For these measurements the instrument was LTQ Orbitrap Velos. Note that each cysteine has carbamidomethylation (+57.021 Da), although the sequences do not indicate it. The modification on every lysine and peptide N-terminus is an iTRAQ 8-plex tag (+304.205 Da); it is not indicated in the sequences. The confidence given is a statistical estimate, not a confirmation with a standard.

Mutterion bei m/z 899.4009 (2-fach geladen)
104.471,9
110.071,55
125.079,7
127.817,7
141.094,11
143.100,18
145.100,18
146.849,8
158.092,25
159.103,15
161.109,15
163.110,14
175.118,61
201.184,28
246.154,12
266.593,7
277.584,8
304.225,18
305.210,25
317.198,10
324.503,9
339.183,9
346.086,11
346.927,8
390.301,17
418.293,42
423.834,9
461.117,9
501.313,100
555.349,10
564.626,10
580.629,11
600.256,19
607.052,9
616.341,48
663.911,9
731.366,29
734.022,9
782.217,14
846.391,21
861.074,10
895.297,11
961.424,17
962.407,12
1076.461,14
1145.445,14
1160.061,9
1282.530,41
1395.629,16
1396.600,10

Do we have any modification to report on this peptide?
Yes. Mods: phosphorylation on S3.

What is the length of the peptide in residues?
It contains 13 residues.

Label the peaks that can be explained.
175.118 y1, 246.154 y2, 317.198 y3, 501.313 y5, 616.341 y6, 731.366 y7, 846.391 y8, 961.424 y9, 1076.461 y10, 418.293 b1, 555.349 b2, 158.092 y1-NH3, 1145.445 y11-H3PO4, 1282.530 y12-H3PO4, 600.256 b8-H3PO4++, 390.301 a1, 346.086 internal DDD, 461.117 internal DDDD, 110.071 Imm-H, 305.210 intact tag

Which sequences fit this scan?
IHS(ph)DDDDDLAAAR (very strong, 99%)

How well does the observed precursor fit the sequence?
That is an error of -0.7 ppm, since the calculated m/z is 899.4015.

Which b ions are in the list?
b1 and b2.

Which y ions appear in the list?
y1, y2, y3, y5, y6, y7, y8, y9 and y10.